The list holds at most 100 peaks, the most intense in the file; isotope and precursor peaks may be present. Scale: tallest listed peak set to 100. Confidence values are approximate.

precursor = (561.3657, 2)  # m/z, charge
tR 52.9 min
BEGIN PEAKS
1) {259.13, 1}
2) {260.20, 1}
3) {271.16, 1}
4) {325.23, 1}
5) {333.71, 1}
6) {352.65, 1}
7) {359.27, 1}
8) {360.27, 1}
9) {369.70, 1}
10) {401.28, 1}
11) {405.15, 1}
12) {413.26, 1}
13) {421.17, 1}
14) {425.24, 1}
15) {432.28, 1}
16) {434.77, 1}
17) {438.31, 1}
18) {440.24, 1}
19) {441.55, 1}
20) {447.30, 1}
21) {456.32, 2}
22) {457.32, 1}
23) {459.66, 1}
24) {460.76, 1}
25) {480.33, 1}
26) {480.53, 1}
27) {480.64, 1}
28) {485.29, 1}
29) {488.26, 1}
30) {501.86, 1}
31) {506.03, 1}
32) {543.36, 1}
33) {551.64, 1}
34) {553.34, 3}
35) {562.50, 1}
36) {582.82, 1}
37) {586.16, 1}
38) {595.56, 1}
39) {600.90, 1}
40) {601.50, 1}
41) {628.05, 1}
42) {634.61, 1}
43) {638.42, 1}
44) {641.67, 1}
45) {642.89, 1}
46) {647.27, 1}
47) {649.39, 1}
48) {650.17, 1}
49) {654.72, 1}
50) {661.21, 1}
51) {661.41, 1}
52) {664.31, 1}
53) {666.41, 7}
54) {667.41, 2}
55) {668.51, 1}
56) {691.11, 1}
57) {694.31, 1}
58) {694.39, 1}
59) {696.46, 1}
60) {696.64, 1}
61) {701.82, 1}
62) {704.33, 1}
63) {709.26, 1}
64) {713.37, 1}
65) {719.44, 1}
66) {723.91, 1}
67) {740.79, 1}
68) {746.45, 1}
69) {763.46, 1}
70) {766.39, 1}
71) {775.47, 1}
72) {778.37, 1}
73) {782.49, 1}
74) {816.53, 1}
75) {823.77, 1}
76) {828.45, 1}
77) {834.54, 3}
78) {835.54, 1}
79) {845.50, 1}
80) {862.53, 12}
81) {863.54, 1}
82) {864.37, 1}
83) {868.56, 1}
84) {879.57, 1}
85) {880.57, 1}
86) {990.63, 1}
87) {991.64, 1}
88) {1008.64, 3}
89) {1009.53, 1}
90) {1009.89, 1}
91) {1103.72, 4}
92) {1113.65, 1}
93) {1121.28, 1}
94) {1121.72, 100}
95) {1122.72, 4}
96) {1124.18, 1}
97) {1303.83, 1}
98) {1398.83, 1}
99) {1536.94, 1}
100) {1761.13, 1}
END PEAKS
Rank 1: RPWLLPVKL
Est. probability: 99%
Formula: C56H92N14O10; Calculated mass: 1120.7121 Da; Precursor error: +4.2 ppm; Intensity explained: 85%; Bond coverage: 7 of 8; Protein match: Arrestin domain-containing protein 3 (ARRDC3, Q96B67); Position in protein: 144-152; Protein's organism: Homo sapiens; Precursor neutral mass: 1120.717 Da; Order not fixed by the main ion series: R1-P2
Interpreted peaks: y2+ at 260.20; y3+ at 359.27; y4+ at 456.32; y7+ at 868.56; b3+ at 440.24; b4+ at 553.34; b5+ at 666.41; b5++ at 333.71; b6+ at 763.46; b7+ at 862.53; b8+ at 990.63; y4-H2O+ at 438.31; b5-NH3+ at 649.39; b6-NH3+ at 746.45; b7-NH3+ at 845.50; a5+ at 638.42; a7+ at 834.54; precursor+ at 1121.72; PVK internal at 325.23; WLL internal at 413.26; y3+ 13C at 360.27; y4+ 13C at 457.32; b5+ 13C at 667.41; a7+ 13C at 835.54; b7+ 13C at 863.54; b8+ 13C at 991.64; precursor+ 13C at 1122.72

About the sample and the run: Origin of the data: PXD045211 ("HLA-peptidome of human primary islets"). In terms of species, the sample is from Homo sapiens. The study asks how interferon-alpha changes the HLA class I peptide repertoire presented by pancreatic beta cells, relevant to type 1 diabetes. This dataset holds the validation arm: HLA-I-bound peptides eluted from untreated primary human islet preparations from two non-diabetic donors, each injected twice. Sample conditions: material: pancreatic islets; clinical group: non-diabetic donor; treatment: none (untreated); extract: HLA class I-bound peptides (W6/32 immunoprecipitation). A protease was not used on the sample before the peptides were measured. Instrument for these spectra: timsTOF SCP.